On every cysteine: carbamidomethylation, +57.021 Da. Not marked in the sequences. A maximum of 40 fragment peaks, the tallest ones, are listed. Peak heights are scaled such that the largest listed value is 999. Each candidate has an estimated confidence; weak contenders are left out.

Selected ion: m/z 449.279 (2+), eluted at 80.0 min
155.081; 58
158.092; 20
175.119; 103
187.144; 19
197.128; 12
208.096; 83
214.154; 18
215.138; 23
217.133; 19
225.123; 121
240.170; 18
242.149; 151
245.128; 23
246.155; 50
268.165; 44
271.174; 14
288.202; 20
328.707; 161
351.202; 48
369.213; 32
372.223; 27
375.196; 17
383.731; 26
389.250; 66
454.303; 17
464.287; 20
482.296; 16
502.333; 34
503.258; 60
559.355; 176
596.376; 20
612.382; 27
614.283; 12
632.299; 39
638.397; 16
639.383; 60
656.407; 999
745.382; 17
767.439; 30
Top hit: LQPGITLR
Estimated confidence: 0.99
Close rivals: none
Elemental formula: C40H72N12O11
Taxon: Pseudomonas aeruginosa
Precursor neutral mass: 896.543 Da
Fragment annotation:
155.081  internal-PG
158.092  y1-17
175.119  y1
187.144  internal-IT-28
197.128  internal-IT-18
214.154  a2
215.138  internal-IT
225.123  b2-17
242.149  b2
268.165  internal-PGI
271.174  y2-17
288.202  y2
328.707  y6^2+
369.213  internal-PGIT
372.223  y3-17
383.731  y7-18^2+
389.250  y3
482.296  internal-PGITL
502.333  y4
559.355  y5
638.397  y6-18
639.383  y6-17
656.407  y6
767.439  y7-17

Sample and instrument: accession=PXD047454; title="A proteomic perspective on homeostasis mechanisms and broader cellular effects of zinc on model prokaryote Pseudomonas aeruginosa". The sample analysed here came from Pseudomonas aeruginosa PAO1. Cell pellets lysed in HEPES/SDS, benzonase, DTT/iodoacetamide, magnetic bead (SP3-like) clean-up, trypsin digestion; C18 nanoLC 240-min gradient on Q Exactive, DDA top10 and DIA 24 m/z windows. Recorded for this sample: material: cells; medium: M9 minimal medium; time: 16 h (mid-log phase). Enzyme: trypsin. For these measurements the instrument was Q Exactive.